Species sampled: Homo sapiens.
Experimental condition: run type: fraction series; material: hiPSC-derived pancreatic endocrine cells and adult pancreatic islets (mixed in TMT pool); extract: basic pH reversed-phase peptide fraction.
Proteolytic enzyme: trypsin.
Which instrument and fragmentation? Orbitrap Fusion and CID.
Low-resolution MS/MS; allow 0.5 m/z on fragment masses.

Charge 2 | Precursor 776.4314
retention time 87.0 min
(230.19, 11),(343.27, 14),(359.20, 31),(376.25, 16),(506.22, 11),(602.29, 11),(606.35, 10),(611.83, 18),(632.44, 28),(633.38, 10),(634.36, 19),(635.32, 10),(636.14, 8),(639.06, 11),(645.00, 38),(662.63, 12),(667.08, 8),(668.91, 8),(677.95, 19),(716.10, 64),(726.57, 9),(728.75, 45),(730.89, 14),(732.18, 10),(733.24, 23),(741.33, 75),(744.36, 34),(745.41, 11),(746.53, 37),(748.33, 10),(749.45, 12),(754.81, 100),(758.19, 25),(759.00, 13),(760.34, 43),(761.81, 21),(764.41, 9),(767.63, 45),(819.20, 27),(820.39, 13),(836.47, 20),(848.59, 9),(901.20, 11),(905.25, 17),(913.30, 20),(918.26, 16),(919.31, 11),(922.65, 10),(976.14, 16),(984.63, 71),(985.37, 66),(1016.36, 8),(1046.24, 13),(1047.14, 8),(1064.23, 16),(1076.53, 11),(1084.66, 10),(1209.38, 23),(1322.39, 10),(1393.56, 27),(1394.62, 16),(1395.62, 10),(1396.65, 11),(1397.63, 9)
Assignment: (tmt)-LYQVSVGQC(cam)LR, 99%
Chemical formula: C65[13C]4H115N18[15N]O19S | Calculated monoisotopic mass: 1550.8442 Da | Error: +2.6 ppm | Matched intensity: 22% | Bond coverage: 5 of 10 | Protein: Polypeptide N-acetylgalactosaminyltransferase 11 (GALNT11, Q8NCW6) | Order not shown by the fragments: V6-R11
Peak identities: y6 (732.18), y7 (819.20), y8 (918.26), y9 (1046.24), y10 (1209.38), b1 (343.27), b2 (506.22), b3 (634.36), b4 (733.24), b4-17 (716.10), a3 (606.35), y8-17 or b6-18 (901.20), precursor-18^2+ (767.63), b3 iso1 (635.32), y9 iso1 (1047.14)